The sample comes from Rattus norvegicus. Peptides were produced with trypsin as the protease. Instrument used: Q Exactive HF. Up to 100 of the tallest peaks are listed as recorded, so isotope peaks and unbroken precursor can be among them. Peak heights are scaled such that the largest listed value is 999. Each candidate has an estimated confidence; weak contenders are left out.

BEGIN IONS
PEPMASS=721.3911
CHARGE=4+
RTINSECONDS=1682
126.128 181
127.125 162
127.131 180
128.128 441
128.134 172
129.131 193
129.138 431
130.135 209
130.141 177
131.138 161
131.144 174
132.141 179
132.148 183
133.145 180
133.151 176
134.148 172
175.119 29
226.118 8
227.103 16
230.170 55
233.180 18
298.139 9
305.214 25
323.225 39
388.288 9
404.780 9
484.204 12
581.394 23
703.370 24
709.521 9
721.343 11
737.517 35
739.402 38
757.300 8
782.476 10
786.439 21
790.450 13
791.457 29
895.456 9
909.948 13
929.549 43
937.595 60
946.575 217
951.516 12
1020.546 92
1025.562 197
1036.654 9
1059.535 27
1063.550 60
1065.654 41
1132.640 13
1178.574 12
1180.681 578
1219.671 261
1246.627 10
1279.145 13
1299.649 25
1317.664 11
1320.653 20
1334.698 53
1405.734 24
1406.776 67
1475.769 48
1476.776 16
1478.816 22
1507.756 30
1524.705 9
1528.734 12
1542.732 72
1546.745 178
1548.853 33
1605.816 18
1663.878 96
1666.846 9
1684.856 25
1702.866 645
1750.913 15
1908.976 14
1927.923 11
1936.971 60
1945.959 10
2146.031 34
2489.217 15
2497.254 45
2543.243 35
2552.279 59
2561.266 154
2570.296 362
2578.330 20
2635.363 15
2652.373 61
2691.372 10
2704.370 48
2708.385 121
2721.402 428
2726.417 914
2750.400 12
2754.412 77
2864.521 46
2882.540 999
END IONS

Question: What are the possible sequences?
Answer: [TMTpro]-K[TMTpro]AEQDPEAADSGEPQNK[TMTpro]R
Est. probability: 99%

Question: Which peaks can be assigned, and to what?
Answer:
tag reporter 126.128
tag reporter 127.125
tag reporter 127.131
tag reporter 128.128
tag reporter 128.134
tag reporter 129.131
tag reporter 129.138
tag reporter 130.135
tag reporter 130.141
tag reporter 131.138
tag reporter 131.144
tag reporter 132.141
tag reporter 132.148
tag reporter 133.145
tag reporter 133.151
tag reporter 134.148
y1 175.119
int PEA 298.139
cleaved tag 305.214
b2++ 404.780
int PEAAD 484.204
y10++ 703.370
a1 709.521
b1 737.517
b12-H2O++ 895.456
y5-NH3 929.549
b3 937.595
y5 946.575
b4 1065.654
y7 1132.640
b5 1180.681
y8 1219.671
y9-NH3 1317.664
y9 1334.698
y10 1405.734
b7 1406.776
b9 1548.853
y12 1605.816
b10 1663.878
y13-H2O 1684.856
y13 1702.866
b11 1750.913
a13 1908.976
b13 1936.971
y15 1945.959
y17 2146.031
p 2882.540